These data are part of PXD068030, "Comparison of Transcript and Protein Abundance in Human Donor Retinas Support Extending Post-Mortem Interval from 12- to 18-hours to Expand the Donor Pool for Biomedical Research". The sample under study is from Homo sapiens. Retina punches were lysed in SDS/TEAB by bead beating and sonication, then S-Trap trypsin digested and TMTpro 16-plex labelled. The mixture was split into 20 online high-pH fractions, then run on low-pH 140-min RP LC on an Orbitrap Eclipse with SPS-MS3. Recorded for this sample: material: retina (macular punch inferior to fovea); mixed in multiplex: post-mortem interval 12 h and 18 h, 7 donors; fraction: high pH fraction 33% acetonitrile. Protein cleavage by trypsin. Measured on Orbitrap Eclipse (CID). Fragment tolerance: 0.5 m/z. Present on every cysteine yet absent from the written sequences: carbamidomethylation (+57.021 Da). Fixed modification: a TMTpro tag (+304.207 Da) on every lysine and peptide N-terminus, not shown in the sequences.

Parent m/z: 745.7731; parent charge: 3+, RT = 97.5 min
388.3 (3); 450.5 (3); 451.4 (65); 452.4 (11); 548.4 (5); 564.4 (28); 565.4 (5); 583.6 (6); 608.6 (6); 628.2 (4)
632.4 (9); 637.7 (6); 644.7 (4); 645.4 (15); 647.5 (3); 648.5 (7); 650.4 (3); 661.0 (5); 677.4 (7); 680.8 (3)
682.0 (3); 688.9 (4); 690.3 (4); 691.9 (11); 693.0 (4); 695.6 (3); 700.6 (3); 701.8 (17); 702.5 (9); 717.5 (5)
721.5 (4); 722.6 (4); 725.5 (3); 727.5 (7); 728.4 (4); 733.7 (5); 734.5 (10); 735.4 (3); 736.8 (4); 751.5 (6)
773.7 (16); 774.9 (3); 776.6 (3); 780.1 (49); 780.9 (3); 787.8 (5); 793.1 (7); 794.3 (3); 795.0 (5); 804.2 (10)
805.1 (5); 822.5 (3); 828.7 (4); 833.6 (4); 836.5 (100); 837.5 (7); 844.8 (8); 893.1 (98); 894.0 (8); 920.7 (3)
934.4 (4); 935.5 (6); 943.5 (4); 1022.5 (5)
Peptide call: N[Deamidated]AGNCLSPAVIVGLLK
Conf.: 85%
Competing matches: NAGN[Deamidated]CLSPAVIVGLLK, 10%
These differ only in where the modification sits.
Calculated monoisotopic mass: 2234.2954 Da
Precursor error: +0.9 ppm
Backbone bonds with an ion: 8 of 15
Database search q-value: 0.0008
Species: Homo sapiens
Precursor neutral mass: 2234.297 Da
Order not fixed by the main ion series: N1-G3, N4-L6, P8-I11
What each peak is for the leading candidate: 836.5 b14++, 893.1 b15++, 451.4 y1+, 780.1 b13++, 564.4 y2+, 701.8 b11++, 645.4 b10++ or b4-NH3+, 452.4 y1+ iso1, 734.5 y4+, 677.4 y3+, 935.5 b6+, 548.4 b3+, 565.4 y2+ iso1, 1022.5 b7+, 833.6 y5+, 735.4 y4+ iso1